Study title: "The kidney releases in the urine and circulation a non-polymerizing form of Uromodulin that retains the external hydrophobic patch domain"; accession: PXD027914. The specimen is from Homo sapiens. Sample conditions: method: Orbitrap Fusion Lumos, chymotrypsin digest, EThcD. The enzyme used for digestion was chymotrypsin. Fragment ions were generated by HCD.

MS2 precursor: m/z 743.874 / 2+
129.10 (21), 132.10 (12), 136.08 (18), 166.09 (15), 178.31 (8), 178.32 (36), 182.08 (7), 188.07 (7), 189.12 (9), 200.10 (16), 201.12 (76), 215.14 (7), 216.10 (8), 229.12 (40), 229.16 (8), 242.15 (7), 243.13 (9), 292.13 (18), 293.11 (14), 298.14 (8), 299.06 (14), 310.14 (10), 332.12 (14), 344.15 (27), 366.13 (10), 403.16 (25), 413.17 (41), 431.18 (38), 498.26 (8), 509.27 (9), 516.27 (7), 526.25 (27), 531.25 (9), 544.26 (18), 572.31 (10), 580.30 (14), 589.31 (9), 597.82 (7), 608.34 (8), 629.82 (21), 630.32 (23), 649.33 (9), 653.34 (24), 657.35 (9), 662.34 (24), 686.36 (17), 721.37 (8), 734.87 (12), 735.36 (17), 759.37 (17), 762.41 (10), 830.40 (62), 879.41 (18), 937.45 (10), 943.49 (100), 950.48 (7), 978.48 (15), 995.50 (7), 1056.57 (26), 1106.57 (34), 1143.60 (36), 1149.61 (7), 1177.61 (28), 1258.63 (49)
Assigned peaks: y1 +Y = 182.08; y2 +Q = 310.14; y4 +KA = 509.27; y5 +V = 608.34; y6 +E[+21.9819] = 759.37; y7 +A = 830.40; y8 +I = 943.49; y9 +I = 1056.57; y10 +S = 1143.60; y10++ = 572.31; y11 +D = 1258.63; y11++ = 629.82; y12++ +L = 686.36; b2 +DL = 229.12; b3 +D = 344.15; b4 +S = 431.18; b5 +I = 544.26; b6 +I = 657.35; b8 +AE[+21.9819] = 879.41; b9 +V = 978.48; b10 +K = 1106.57; b11 +A = 1177.61; b11++ = 589.31; b12++ +Q = 653.34; y2-H2O = 292.13; y2-NH3 = 293.11; b4-H2O = 413.17; b5-H2O = 526.25; b11-H2O++ = 580.30; a2 = 201.12; a5 = 516.27; a9 = 950.48; a11 = 1149.61; precursor-H2O++ = 734.87; precursor-NH3++ = 735.36; internal-AQ = 200.10; immonium Y = 136.08; y11++ isotope = 630.32
Peptide: DLDSIIAEVKAQY plus a sodium ion in place of a proton (+21.982 Da), site not determined
ID confidence: 0.90